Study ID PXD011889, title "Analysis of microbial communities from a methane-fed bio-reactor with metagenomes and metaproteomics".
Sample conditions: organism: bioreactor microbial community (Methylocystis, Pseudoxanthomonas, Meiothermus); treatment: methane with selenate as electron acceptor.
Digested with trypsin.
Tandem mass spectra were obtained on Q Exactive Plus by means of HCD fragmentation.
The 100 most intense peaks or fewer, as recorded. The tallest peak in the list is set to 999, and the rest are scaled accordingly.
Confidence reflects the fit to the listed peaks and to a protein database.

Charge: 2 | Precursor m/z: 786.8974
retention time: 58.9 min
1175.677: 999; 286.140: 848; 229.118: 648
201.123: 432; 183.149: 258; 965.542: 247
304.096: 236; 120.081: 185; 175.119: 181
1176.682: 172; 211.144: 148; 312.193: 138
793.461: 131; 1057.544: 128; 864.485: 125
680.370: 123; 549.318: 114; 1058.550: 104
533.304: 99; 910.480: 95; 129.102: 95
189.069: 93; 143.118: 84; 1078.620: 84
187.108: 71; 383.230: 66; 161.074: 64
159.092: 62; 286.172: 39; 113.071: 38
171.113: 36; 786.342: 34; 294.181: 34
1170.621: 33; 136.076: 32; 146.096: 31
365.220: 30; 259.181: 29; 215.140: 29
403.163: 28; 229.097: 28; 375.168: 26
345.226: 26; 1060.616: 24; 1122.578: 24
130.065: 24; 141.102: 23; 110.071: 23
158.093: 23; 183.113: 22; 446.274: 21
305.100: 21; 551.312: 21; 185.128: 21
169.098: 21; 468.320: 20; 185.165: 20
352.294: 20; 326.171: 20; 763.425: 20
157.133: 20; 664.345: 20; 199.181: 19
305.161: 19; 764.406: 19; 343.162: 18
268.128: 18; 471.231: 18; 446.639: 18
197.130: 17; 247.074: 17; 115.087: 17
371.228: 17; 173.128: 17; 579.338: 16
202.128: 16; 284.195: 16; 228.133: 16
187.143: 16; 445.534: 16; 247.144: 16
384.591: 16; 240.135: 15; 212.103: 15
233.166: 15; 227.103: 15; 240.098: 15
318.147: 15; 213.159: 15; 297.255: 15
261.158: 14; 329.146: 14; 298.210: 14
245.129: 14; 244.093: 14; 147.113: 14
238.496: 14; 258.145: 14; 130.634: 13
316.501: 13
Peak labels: y1 +R (175.119), y4 +NIF (549.318), y5 +D (664.345), y7 +FV (910.480), y8 +F (1057.544), y9 +L (1170.621), b2 +GM (189.069), b3 +D (304.096), b4 +V (403.163), y1-NH3 (158.093), y2-NH3 (305.161), a2 (161.074), a4 (375.168), imm(F) (120.081), b3 isotope (305.100), y8 isotope (1058.550)
Best candidate: GMDVLFFVDNIFR, high, 99%
Mods: none
Formula: C74H109N17O19S
Calculated mass: 1571.7806 Da
Matched intensity: 18%
Protein: ATP synthase subunit beta (atpD, A0A3G8M5E6)
Residues: 245-257
Neutral mass: 1571.780 Da
Order not shown by the fragments: G1-M2, F7-V8, N10-F12